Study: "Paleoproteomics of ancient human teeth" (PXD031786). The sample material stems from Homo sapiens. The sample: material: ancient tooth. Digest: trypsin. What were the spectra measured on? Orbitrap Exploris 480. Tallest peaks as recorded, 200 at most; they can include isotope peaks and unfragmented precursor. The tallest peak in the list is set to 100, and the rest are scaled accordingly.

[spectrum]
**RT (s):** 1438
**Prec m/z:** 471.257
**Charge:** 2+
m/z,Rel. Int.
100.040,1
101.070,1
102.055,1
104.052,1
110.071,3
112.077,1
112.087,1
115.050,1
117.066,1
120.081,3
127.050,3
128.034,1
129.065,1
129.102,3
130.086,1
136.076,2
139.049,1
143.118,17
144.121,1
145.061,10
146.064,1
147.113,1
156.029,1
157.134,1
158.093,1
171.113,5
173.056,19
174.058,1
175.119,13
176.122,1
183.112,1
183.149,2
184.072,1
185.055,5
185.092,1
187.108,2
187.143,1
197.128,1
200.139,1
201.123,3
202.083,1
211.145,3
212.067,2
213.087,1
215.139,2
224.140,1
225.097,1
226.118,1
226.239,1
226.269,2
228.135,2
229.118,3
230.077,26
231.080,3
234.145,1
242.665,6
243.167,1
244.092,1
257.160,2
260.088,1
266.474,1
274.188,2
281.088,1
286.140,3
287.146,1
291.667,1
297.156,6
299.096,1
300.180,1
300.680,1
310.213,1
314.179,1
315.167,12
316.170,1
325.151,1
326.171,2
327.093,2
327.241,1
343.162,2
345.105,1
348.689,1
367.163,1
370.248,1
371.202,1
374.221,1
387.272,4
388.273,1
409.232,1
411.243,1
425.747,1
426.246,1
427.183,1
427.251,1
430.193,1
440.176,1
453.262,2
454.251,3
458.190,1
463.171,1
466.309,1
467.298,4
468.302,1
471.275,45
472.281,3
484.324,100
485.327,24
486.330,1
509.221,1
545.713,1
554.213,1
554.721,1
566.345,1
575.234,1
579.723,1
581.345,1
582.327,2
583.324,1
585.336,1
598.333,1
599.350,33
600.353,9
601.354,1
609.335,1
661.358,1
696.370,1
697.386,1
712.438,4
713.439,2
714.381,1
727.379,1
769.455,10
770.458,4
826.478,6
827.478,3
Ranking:
1. DGGIDPLVR, very strong
Modifications: none | Chemical formula: C40H68N12O14 | Calculated mass: 940.4978 Da | Backbone bonds with an ion: 8 of 8 | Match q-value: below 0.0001 | Source protein: Lactoperoxidase (LPO, P22079) | Residues: 506-514 | Organism: Homo sapiens
Explained peaks:
| m/z | ion |
|---|---|
| 175.119 | y1 |
| 274.188 | y2 |
| 387.272 | y3 |
| 484.324 | y4 |
| 242.665 | y4(2+) |
| 599.350 | y5 |
| 300.180 | y5(2+) |
| 712.438 | y6 |
| 769.455 | y7 |
| 826.478 | y8 |
| 173.056 | b2 |
| 230.077 | b3 |
| 343.162 | b4 |
| 458.190 | b5 |
| 158.093 | y1-NH3 |
| 257.160 | y2-NH3 |
| 370.248 | y3-NH3 |
| 467.298 | y4-NH3 |
| 581.345 | y5-H2O |
| 582.327 | y5-NH3 |
| 291.667 | y5-NH3(2+) |
| 212.067 | b3-H2O |
| 325.151 | b4-H2O |
| 440.176 | b5-H2O |
| 145.061 | a2 |
| 202.083 | a3 |
| 315.167 | a4 |
| 430.193 | a5 |
| 115.050 | internal-GG |
| 143.118 | internal-GI-CO |
| 171.113 | internal-GI |
| 183.149 | internal-PL-CO |
| 185.092 | internal-DP-CO |
| 201.123 | internal-ID-CO |
| 211.145 | internal-PL |
| 213.087 | internal-DP |
| 228.135 | internal-GGI |
| 229.118 | internal-ID |
| 286.140 | internal-GID |
| 310.213 | internal-PLV |
| 326.171 | internal-IDP |
| 112.087 | immonium R-NH3 |
| 144.121 | internal-GI-CO isotope |
| 146.064 | a2 isotope |
| 174.058 | b2 isotope |
| 176.122 | y1 isotope |
| 231.080 | b3 isotope |
| 243.167 | y4(2+) isotope |
| 287.146 | internal-GID isotope |
| 300.680 | y5(2+) isotope |
| 316.170 | a4 isotope |
| 388.273 | y3 isotope |
| 468.302 | y4-NH3 isotope |
| 485.327 | y4 isotope |
| 486.330 | y4 2nd isotope |
| 600.353 | y5 isotope |
| 601.354 | y5 2nd isotope |
| 713.439 | y6 isotope |
| 770.458 | y7 isotope |
| 827.478 | y8 isotope |